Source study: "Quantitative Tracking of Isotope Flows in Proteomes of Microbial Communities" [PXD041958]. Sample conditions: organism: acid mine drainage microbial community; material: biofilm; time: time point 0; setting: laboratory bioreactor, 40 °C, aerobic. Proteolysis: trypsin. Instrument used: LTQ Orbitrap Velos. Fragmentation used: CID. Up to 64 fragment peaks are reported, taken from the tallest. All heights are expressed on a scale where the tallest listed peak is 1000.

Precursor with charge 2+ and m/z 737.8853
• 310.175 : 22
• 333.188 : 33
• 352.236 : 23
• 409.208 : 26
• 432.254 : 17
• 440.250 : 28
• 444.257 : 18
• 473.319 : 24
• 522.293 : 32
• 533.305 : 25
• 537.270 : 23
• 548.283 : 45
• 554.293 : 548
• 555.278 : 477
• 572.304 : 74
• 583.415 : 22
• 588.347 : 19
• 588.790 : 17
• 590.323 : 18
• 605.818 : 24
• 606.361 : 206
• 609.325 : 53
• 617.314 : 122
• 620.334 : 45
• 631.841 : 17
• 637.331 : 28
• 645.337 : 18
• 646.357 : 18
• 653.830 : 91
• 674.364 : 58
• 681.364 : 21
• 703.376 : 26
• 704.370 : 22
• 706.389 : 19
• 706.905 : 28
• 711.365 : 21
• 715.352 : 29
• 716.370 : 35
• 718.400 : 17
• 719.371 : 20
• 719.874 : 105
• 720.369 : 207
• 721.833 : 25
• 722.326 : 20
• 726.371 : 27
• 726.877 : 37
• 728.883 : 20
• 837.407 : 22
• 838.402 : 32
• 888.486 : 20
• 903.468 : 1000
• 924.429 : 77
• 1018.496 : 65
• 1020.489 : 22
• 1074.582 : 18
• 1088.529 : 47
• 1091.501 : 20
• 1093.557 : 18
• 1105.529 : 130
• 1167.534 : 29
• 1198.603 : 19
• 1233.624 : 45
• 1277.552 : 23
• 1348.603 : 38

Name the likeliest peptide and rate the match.
QLKSDPWSTVASR
Estimated confidence: 99%
Close rivals: none found

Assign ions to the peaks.
333.188  y3 +ASR
432.254  y4 +V
533.305  y5 +T
620.334  y6 +S
903.468  y8 +PW
1018.496  y9 +D
1105.529  y10 +S
1233.624  y11 +K
617.314  y11²⁺
572.304  b5
352.236  b3-H2O
440.250  b4-NH3
554.293  b5-H2O
555.278  b5-NH3
838.402  b7-NH3
728.883  prec-H2O²⁺

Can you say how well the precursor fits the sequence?
theoretical_mz=737.8861; error=-1.0 ppm.

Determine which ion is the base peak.
Ion y8 is the peak at m/z 903.468: the last 8 residues (PWSTVASR), charge 1+.

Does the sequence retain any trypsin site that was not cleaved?
Missed cleavages: 1; C-terminal to K3.